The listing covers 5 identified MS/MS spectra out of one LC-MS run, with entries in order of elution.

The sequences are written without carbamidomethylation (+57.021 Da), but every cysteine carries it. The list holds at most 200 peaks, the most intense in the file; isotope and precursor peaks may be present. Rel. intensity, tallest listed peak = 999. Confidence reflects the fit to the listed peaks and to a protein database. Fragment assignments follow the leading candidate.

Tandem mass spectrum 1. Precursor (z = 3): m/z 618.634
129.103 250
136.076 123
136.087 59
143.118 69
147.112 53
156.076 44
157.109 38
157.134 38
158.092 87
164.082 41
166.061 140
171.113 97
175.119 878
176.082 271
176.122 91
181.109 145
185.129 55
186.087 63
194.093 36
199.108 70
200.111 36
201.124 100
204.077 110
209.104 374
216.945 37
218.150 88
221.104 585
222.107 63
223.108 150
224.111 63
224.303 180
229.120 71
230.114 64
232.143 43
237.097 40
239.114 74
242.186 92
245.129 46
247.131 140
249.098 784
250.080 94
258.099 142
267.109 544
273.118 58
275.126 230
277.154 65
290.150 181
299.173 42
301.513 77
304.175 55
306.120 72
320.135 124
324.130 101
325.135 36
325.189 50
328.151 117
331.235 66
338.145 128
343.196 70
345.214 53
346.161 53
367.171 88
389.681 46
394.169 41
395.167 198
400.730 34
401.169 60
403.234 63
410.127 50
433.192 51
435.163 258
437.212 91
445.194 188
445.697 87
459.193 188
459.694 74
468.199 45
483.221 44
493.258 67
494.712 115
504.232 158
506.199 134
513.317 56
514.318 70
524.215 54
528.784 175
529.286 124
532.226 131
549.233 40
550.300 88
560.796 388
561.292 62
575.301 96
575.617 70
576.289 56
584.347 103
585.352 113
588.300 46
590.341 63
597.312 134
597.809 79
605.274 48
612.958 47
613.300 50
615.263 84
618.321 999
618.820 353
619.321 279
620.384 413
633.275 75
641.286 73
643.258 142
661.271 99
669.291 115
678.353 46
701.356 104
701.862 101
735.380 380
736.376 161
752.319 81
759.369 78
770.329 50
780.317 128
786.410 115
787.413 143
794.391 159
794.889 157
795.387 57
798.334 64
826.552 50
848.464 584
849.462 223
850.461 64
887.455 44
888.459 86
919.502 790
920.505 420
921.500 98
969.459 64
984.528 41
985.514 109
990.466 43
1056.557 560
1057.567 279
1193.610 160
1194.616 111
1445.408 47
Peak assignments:
int(LG-CO) 143.118
y1-H2O 157.109
int(AL-CO) 157.134
y1-NH3 158.092
int(LG) 171.113
y1 175.119
y1 M+1 176.122
int(HA-CO) 181.109
int(AL) 185.129
int(GQ) 186.087
int(HA) 209.104
a2 239.114
int(HH-CO) 247.131
b2-H2O 249.098
b2 267.109
y2-NH3 273.118
int(HH) 275.126
y2 290.150
int(LGQ) 299.173
b3-H2O 320.135
int(HAD) 324.130
int(HAD) M+1 325.135
b3 338.145
int(AHH) 346.161
int(HADA) 395.167
b4-H2O 435.163
y3 437.212
b8-H2O++ 459.193
b8-H2O++ M+1 459.694
b8++ 468.199
int(AHHH) 483.221
b9-H2O++ 494.712
b5-H2O 506.199
b5 524.215
y9++ 528.784
y9++ M+1 529.286
y4 550.300
y15+++ 575.617
y10-H2O++ 588.300
y10++ 597.312
y10++ M+1 597.809
precursor-NH3+++ 612.958
a6 633.275
b6-H2O 643.258
b6 661.271
y5 678.353
y12++ 701.356
y12++ M+1 701.862
y6 735.380
a7 770.329
b7-H2O 780.317
y14++ 794.391
y14++ M+1 794.889
y14++ M+2 795.387
b7 798.334
y7 848.464
y7 M+1 849.462
y7 M+2 850.461
y8 919.502
y8 M+1 920.505
y9 1056.557
y9 M+1 1057.567
y10 1193.610
y10 M+1 1194.616
Putative IDs:
1. EHADAHHHALGQLFDR (99%)
Protein match: Phosphoenolpyruvate carboxylase (ppc, A0ABY6I6E5) | Protein positions: 403-418

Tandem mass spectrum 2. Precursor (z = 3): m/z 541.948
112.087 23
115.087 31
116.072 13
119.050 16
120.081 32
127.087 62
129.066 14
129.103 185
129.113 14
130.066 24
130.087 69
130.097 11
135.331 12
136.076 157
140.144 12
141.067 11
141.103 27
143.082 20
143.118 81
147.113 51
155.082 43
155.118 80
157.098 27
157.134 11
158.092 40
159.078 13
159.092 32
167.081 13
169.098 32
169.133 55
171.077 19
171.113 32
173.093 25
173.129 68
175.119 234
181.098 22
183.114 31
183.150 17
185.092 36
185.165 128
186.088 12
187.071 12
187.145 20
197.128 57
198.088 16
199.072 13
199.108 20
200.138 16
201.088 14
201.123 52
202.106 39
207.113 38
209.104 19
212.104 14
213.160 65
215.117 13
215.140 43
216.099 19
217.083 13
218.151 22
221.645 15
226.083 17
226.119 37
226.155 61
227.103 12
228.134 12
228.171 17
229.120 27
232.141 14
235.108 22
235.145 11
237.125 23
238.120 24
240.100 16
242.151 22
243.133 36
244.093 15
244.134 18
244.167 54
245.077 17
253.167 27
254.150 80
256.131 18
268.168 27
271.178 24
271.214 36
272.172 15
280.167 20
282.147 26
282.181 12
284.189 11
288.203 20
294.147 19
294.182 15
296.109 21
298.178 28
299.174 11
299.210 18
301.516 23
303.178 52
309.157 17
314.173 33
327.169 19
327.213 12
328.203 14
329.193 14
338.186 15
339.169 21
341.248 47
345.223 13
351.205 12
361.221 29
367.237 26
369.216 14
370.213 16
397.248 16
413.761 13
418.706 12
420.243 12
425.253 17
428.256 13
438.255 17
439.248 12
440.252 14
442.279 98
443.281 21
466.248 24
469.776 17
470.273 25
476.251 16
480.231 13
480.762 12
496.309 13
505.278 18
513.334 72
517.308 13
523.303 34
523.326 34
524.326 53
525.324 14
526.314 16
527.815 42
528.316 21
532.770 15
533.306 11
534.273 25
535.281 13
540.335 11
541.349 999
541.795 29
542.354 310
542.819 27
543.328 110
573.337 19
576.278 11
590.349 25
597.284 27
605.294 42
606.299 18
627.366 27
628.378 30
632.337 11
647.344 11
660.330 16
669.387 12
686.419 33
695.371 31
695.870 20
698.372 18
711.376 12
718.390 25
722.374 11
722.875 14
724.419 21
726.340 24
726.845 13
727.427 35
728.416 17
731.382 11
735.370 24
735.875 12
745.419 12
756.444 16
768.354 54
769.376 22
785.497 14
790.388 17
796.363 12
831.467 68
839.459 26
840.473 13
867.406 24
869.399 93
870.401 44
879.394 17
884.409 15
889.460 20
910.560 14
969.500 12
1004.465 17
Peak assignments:
immonium R-NH3 112.087
immonium R 129.113
immonium Y 136.076
y1-NH3 158.092
y1 175.119
a2 207.113
y4++ 221.645
b2 235.108
y2-NH3 271.178
y2 288.203
b5++ 327.169
y3-H2O 327.213
y3-NH3 328.203
y3 345.223
y4-NH3 425.253
y4 442.279
y4 M+1 443.281
y6 627.366
y12++ 695.371
y12++ M+1 695.870
y7-NH3 711.376
y13-NH3++ 722.374
y13-NH3++ M+1 722.875
y7 728.416
b6 768.354
b7-NH3 879.394
Putative IDs:
1. YAYRVDQTNAPGLR (99%)
Protein match: SRPBCC family protein (OGH68_04090, A0ABY6I4A6) | Protein positions: 86-99

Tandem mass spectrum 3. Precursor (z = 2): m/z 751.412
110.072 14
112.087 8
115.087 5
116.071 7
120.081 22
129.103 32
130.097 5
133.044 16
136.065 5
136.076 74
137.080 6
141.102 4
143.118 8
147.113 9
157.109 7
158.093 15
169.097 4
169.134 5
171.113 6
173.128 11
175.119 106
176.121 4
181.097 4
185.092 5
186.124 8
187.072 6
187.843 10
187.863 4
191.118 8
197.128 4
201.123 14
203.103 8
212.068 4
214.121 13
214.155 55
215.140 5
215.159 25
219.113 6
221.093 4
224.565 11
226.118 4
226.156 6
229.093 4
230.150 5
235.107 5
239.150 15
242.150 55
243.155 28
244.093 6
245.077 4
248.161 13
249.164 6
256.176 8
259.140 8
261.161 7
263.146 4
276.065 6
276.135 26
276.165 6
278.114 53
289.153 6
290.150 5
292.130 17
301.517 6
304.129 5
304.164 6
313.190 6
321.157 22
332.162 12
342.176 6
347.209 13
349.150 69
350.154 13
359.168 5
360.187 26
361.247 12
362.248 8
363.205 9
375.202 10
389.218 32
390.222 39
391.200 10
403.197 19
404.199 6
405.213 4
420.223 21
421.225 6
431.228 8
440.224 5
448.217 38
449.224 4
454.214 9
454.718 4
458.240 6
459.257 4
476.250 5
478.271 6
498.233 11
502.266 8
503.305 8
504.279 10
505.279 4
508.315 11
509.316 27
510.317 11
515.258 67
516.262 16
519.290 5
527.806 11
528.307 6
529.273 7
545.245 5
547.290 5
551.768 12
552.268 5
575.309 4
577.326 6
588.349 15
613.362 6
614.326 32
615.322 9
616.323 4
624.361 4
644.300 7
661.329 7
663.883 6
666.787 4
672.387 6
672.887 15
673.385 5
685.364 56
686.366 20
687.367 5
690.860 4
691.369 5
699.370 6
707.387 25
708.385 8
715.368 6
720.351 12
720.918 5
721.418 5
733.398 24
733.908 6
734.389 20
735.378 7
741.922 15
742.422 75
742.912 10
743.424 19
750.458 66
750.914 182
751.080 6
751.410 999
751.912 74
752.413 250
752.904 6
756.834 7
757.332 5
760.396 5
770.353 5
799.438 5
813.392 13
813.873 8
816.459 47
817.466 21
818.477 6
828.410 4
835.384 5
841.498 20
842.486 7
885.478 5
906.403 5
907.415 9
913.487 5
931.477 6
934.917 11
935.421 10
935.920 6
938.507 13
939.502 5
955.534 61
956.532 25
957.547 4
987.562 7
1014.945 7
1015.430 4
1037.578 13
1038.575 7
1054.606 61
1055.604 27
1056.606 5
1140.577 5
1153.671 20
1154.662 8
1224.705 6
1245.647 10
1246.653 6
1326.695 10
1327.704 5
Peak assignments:
immonium R-NH3 112.087
immonium Y 136.076
immonium Y M+1 137.080
int(AV-CO) 143.118
y1-H2O 157.109
y1-NH3 158.093
int(VP-CO) 169.134
int(AV) 171.113
y1 175.119
y1 M+1 176.121
int(VN-CO) 186.124
int(VP) 197.128
int(VN) 214.121
int(GY) 221.093
int(YA) 235.107
int(NE) 244.093
b3 278.114
int(GYA) 292.130
y2 304.164
int(VVN) 313.190
a4 321.157
b4 349.150
b4 M+1 350.154
int(GYAV) 391.200
a5 420.223
a5 M+1 421.225
b5 448.217
b5 M+1 449.224
y8++ 478.271
y4-NH3 498.233
y4 515.258
y4 M+1 516.262
y9-NH3++ 519.290
y9++ 527.806
y9++ M+1 528.307
b6-H2O 529.273
b6 547.290
y5 614.326
b7-NH3 644.300
b7 661.329
y6 742.422
y6 M+1 743.424
precursor++ 751.410
precursor++ M+1 751.912
b8 760.396
y7 841.498
y8-NH3 938.507
y8-NH3 M+1 939.502
y8 955.534
y8 M+1 956.532
b10 987.562
y9-NH3 1037.578
y9-NH3 M+1 1038.575
y9 1054.606
y9 M+1 1055.604
y9 M+2 1056.606
y10 1153.671
y11 1224.705
Putative IDs:
1. GGYAVVNVKVPNER (99%)
Protein match: YcnI family protein (OGH68_18250, A0ABY6I8G4) | Protein positions: 39-52

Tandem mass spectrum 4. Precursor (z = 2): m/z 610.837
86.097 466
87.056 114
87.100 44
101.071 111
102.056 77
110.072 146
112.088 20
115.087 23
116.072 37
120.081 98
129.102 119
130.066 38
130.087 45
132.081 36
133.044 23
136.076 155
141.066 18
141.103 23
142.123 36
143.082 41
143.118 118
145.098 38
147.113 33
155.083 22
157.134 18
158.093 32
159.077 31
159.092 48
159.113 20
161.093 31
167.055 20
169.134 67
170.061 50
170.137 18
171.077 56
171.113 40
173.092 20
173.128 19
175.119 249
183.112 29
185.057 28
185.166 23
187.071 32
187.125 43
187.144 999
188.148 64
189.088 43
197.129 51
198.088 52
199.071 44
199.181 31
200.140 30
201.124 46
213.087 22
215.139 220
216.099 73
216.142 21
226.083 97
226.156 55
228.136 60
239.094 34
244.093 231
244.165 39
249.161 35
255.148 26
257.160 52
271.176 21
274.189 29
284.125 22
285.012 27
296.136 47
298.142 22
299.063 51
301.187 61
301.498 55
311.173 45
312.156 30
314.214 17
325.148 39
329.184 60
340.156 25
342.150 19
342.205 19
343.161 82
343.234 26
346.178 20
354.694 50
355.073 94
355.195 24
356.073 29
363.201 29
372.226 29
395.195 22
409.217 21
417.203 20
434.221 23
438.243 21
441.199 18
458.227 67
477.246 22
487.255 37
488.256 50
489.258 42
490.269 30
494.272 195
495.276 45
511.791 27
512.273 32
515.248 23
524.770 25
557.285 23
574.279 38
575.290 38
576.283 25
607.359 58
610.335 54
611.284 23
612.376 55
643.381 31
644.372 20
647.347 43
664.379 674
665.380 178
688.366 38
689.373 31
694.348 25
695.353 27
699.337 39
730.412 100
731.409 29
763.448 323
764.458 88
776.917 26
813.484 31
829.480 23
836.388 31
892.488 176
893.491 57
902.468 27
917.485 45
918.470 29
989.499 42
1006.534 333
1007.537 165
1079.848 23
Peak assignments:
immonium L/I 86.097
immonium N 87.056
immonium L/I M+1 87.100
immonium E 102.056
immonium R-NH3 112.088
immonium Y 136.076
int(GL-CO) 143.118
y1-NH3 158.093
int(GL) 171.113
y1 175.119
a2 187.144
a2 M+1 188.148
b2-H2O 197.129
int(LN-CO) 200.140
b2 215.139
int(NE-CO) 216.099
b2 M+1 216.142
int(NE-H2O) 226.083
int(LN) 228.136
int(NE) 244.093
y2-NH3 257.160
y2 274.189
a3 301.187
b3-H2O 311.173
b3-NH3 312.156
b3 329.184
int(NEV) 343.161
b4-NH3 441.199
b4 458.227
y4-NH3 477.246
y4 494.272
y4 M+1 495.276
y5 607.359
y6-NH3 647.347
y6 664.379
y6 M+1 665.380
y7 763.448
y7 M+1 764.458
y8 892.488
y8 M+1 893.491
y9-NH3 989.499
y9 1006.534
y9 M+1 1007.537
Putative IDs:
1. TLNEVGLGYVR (99%)
Protein match: UvrABC system protein A (uvrA, A0ABY6I6B4) | Protein positions: 817-827

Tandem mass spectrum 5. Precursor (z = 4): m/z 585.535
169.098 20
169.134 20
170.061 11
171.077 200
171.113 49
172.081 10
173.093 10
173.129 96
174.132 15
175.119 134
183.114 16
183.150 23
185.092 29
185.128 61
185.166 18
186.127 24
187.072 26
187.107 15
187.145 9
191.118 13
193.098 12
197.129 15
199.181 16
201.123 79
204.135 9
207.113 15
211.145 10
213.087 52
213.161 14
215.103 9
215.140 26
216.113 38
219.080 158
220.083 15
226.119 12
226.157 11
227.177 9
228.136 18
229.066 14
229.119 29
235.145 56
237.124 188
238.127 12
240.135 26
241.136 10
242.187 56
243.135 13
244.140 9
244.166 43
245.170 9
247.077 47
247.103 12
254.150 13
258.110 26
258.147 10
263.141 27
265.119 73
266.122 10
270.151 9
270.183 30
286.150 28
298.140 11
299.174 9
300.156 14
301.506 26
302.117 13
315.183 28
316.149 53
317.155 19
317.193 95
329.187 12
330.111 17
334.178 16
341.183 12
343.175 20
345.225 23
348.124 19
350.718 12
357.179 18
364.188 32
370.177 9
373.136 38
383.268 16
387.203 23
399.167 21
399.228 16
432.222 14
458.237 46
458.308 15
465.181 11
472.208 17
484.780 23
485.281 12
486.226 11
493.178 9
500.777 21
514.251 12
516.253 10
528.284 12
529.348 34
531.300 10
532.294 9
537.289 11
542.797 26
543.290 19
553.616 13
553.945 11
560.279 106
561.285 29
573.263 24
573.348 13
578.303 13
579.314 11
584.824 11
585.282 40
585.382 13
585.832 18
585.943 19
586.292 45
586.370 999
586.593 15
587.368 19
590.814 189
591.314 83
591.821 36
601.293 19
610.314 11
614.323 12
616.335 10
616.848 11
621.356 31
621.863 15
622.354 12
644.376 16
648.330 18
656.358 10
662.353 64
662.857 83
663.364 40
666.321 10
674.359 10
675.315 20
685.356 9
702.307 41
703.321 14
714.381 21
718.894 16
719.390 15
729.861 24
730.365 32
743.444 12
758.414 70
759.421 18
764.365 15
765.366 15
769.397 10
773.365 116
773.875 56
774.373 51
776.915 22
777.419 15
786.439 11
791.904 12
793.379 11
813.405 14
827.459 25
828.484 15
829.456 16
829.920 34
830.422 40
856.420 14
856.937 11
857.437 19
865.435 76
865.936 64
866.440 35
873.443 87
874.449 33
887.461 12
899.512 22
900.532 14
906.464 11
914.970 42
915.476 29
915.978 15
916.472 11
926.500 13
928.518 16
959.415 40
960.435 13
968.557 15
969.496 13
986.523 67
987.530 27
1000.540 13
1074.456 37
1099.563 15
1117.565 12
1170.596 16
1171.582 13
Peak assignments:
y1 175.119
a2 219.080
a2 M+1 220.083
b2-H2O 229.066
b2 247.077
int(ADA) 258.110
y3 317.193
b3-H2O 330.111
int(YVA) 334.178
b3 348.124
int(TYV) 364.188
y4 432.222
y5-NH3 486.226
b4-H2O 493.178
y15+++ 553.616
y15+++ M+1 553.945
y6 560.279
y6 M+1 561.285
y11++ 590.814
y11++ M+1 591.314
y11++ M+2 591.821
y17+++ 610.314
y12++ 648.330
y7 675.315
y13++ 729.861
y13++ M+1 730.365
y14-H2O++ 764.365
y15++ 829.920
y15++ M+1 830.422
y16++ 865.435
y16++ M+1 865.936
y16++ M+2 866.440
y9 887.461
y17-NH3++ 906.464
y17++ 914.970
y17++ M+1 915.476
y17++ M+2 915.978
y17++ M+3 916.472
Putative IDs:
1. DMTYVALSYDHRLVDGADAAR (99%)
Protein match: Dihydrolipoamide acetyltransferase component of pyruvate dehydrogenase complex (sucB, A0ABY6I6W8) | Protein positions: 567-587
Further peaks fit a co-eluting peptide: ALLDNDALGLR (2+, m/z 585.83): b2 185.128, y3 345.225, y4 458.308, y5 529.348, y6 644.376, y7 758.414, y8 873.443, y9 986.523

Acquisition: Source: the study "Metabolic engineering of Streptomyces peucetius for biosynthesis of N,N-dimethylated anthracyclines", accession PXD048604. The sample is from Streptomyces peucetius subsp. caesius. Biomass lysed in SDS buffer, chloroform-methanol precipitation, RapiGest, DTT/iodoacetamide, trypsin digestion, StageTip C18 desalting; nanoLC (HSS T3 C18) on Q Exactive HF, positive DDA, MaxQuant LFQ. Digestion was done with trypsin. The measurements used Q Exactive HF as the mass spectrometer and HCD for fragmentation.